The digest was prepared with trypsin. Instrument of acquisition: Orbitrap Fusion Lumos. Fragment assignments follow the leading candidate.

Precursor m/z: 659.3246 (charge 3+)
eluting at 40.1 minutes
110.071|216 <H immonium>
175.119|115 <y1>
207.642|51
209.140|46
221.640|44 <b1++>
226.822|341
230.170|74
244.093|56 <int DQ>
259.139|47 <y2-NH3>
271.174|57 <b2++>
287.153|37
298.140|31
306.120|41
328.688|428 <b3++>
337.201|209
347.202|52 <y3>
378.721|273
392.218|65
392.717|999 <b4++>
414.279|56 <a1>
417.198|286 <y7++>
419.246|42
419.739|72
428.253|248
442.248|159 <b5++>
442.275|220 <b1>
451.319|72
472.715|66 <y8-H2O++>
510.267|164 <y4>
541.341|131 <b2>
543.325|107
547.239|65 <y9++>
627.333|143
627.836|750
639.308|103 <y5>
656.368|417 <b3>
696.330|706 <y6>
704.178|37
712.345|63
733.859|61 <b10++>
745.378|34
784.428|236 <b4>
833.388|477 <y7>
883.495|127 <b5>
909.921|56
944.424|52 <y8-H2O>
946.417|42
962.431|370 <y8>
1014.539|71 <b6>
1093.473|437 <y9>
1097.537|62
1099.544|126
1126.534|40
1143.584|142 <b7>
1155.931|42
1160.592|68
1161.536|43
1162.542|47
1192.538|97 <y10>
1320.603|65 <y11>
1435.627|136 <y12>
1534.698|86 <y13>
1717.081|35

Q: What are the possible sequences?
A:
#1 [+304.2071]-HVDQVMEHGEYATR [99%]